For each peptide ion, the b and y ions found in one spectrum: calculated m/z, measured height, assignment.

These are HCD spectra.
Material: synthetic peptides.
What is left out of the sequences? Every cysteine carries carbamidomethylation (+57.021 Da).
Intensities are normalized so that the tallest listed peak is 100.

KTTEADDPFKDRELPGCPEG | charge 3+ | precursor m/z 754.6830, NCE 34
205.082 : 7 <y2+>
230.150 : 5 <b2+>
302.135 : 100 <y3+>
331.198 : 1 <b3+>
460.240 : 3 <b4+>
462.165 : 7 <y4+>
531.277 : 4 <b5+>
616.240 : 13 <y6+>
629.298 : 2 <y11++>
646.304 : 9 <b6+>
702.841 : 1 <b12++>
751.359 : 4 <y13++>
761.331 : 27 <b7+>
767.363 : 5 <b13++>
823.905 : 13 <b14++>
872.431 : 1 <b15++>
900.942 : 6 <b16++>
980.957 : 13 <b17++>
1016.949 : 1 <y18++>
1067.473 : 1 <y19++>
1129.494 : 2 <y10+>

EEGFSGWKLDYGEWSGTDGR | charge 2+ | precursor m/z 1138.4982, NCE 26
232.140 : 100 <y2+>
1009.456 : 100 <y18++>
1127.475 : 100 <y10+>
1149.521 : 100 <b10+>

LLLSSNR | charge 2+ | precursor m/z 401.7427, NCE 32
175.119 : 7 <y1+>
227.175 : 20 <b2+>
289.162 : 1 <y2+>
376.194 : 6 <y3+>
463.226 : 43 <y4+>
576.310 : 100 <y5+>
689.394 : 20 <y6+>

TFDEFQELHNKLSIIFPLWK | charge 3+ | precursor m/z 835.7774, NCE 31
147.113 : 20 <y1+>
249.123 : 43 <b2+>
333.192 : 51 <y2+>
364.150 : 38 <b3+>
446.276 : 4 <y3+>
493.193 : 15 <b4+>
543.329 : 100 <y4+>
640.261 : 3 <b5+>
679.913 : 3 <y11++>
690.397 : 37 <y5+>
748.443 : 15 <y12++>
751.867 : 6 <b12++>
795.383 : 8 <b13++>
803.481 : 23 <y6+>
804.985 : 10 <y13++>
851.925 : 3 <b14++>
869.506 : 9 <y14++>
916.565 : 12 <y7+>
933.535 : 14 <y15++>
1003.598 : 37 <y8+>
1007.070 : 25 <y16++>
1071.591 : 13 <y17++>
1087.070 : 3 <b18++>
1116.682 : 18 <y9+>
1129.104 : 60 <y18++>
1244.776 : 3 <y10+>

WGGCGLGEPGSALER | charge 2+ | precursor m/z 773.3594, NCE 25
175.119 : 4 <y1+>
244.108 : 3 <b2+>
301.130 : 4 <b3+>
304.162 : 3 <y2+>
417.246 : 3 <y3+>
461.160 : 8 <b4+>
488.283 : 4 <y4+>
518.182 : 3 <b5+>
575.315 : 2 <y5+>
623.298 : 4 <y12++>
631.266 : 18 <b6+>
632.336 : 2 <y6+>
651.809 : 6 <y13++>
680.320 : 4 <y14++>
688.287 : 2 <b7+>
729.389 : 100 <y7+>
817.330 : 21 <b8+>
858.432 : 11 <y8+>
915.453 : 62 <y9+>
1028.537 : 9 <y10+>
1085.559 : 20 <y11+>
1129.473 : 1 <b12+>
1242.557 : 1 <b13+>
1245.589 : 3 <y12+>
1302.611 : 4 <y13+>
1359.632 : 7 <y14+>
1371.600 : 2 <b14+>

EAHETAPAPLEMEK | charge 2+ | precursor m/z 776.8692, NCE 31
147.113 : 16 <y1+>
276.155 : 12 <y2+>
338.146 : 56 <b3+>
407.196 : 18 <y3+>
452.712 : 7 <b9++>
467.188 : 36 <b4+>
509.254 : 4 <b10++>
536.238 : 11 <y4+>
568.236 : 23 <b5+>
639.273 : 35 <b6+>
676.829 : 45 <y12++>
703.816 : 3 <b13++>
712.348 : 3 <y13++>
746.375 : 55 <y6+>
807.363 : 19 <b8+>
817.412 : 8 <y7+>
914.465 : 100 <y8+>
985.502 : 31 <y9+>
1017.500 : 3 <b10+>
1086.550 : 47 <y10+>
1146.543 : 8 <b11+>
1215.593 : 26 <y11+>

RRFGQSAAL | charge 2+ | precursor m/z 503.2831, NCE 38
132.102 : 98 <y1+>
203.139 : 93 <y2+>
259.153 : 11 <b4++>
313.210 : 15 <b2+>
323.183 : 26 <b5++>
361.208 : 2 <y4+>
366.699 : 86 <b6++>
402.217 : 100 <b7++>
437.736 : 72 <b8++>
460.278 : 5 <b3+>
517.299 : 30 <b4+>
645.358 : 12 <b5+>
732.390 : 10 <b6+>
803.427 : 21 <b7+>
849.458 : 10 <y8+>
874.464 : 9 <b8+>

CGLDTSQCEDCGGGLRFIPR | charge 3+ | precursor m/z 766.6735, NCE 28
175.119 : 5 <y1+>
218.059 : 41 <b2+>
272.172 : 5 <y2+>
331.143 : 40 <b3+>
446.170 : 22 <b4+>
486.791 : 2 <y9++>
547.218 : 5 <b5+>
566.806 : 29 <y10++>
624.319 : 13 <y11++>
634.250 : 1 <b6+>
688.841 : 15 <y12++>
768.856 : 45 <y13++>
832.885 : 32 <y14++>
876.401 : 84 <y15++>
926.925 : 66 <y16++>
984.439 : 100 <y17++>
1040.981 : 17 <y18++>
1069.491 : 11 <y19++>

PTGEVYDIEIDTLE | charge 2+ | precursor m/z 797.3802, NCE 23
148.060 : 76 <y1+>
261.145 : 100 <y2+>
362.192 : 23 <y3+>
385.172 : 23 <b4+>
477.219 : 36 <y4+>
484.240 : 52 <b5+>
590.303 : 24 <y5+>
647.304 : 40 <b6+>
719.346 : 59 <y6+>
762.330 : 52 <b7+>
875.415 : 91 <b8+>
1004.457 : 87 <b9+>
1117.541 : 43 <b10+>
1232.568 : 40 <b11+>
1333.616 : 52 <b12+>

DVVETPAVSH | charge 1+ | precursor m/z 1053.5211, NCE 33
156.077 : 35 <y1+>
215.103 : 24 <b2+>
243.109 : 58 <y2+>
314.171 : 25 <b3+>
342.177 : 23 <y3+>
413.214 : 5 <y4+>
443.214 : 23 <b4+>
510.267 : 100 <y5+>
544.261 : 22 <b5+>
611.315 : 19 <y6+>
641.314 : 2 <b6+>
712.351 : 10 <b7+>
740.357 : 5 <y7+>
811.420 : 5 <b8+>
839.426 : 4 <y8+>
898.452 : 2 <b9+>